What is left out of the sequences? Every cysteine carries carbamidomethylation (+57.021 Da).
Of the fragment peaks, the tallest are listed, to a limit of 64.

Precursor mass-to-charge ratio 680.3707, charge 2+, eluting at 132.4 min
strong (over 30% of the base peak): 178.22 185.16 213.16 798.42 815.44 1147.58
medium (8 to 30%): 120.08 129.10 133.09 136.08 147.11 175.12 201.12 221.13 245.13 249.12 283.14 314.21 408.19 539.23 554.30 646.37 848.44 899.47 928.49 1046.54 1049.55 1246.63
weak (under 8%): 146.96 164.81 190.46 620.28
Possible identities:
* IVTFTPFYMIK (prob. 99%)
Modified residues: none; Monoisotopic mass: 1358.7308 Da; Error: -2.9 ppm; Explained intensity: 69%; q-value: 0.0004; Source protein: Intermembrane lipid transfer protein VPS13A (VPS13A, Q96RL7); Precursor neutral mass: 1358.727 Da; Order taken from the database: I1-V2, P6-F7, Y8-I10
Peak annotations: 185.16 = a2, 1147.58 = y9, 798.42 = y6, 213.16 = b2, 899.47 = y7, 221.13 = internal-TF-CO, 120.08 = immonium F, 136.08 = immonium Y, 408.19 = internal-PFY, 1046.54 = y8, 554.30 = y4, 147.11 = y1, 245.13 = internal-PF, 201.12 = internal-VT, 314.21 = b3, 129.10 = y1-H2O, 249.12 = internal-TF

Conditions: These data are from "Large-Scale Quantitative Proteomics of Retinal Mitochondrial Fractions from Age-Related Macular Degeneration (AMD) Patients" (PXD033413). Biological source: Homo sapiens. Cleaved with trypsin. Measured on Orbitrap Fusion Lumos.